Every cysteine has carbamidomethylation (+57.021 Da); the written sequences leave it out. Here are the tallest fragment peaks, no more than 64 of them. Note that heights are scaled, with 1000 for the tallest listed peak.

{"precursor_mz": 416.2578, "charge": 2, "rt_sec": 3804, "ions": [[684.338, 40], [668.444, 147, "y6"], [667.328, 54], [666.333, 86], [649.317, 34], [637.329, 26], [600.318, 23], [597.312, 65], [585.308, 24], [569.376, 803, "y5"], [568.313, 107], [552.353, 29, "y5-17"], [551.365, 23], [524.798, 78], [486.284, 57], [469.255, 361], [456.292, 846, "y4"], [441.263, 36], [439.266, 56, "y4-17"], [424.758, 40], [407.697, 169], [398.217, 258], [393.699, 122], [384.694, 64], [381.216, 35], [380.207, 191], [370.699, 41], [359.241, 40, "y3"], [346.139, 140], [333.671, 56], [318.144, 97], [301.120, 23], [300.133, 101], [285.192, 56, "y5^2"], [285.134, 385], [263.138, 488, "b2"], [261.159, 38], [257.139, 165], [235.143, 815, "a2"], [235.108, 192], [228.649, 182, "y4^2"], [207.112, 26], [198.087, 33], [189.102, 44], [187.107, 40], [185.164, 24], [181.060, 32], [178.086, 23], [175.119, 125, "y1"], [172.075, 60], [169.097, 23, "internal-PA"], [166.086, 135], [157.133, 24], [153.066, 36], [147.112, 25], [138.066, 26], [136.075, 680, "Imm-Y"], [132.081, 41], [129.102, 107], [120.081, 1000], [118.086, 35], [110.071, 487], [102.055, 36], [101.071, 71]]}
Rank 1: YVLPAIR
Estimated confidence: 0.98
Formula: C40H66N10O9
Error: -0.5 ppm
Share of listed intensity explained: 44%
Backbone bonds with an ion: 5 of 6
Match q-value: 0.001
Neutral mass: 830.501 Da
Termini: one end was not made by the enzyme
Residues the ladder does not order: A5-I6

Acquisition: The sample: material: tempeh; extract: SDS lysate, S-Trap tryptic peptides. Protease for the digest: trypsin. MS instrument: Orbitrap Exploris 480 | fragmentation: HCD.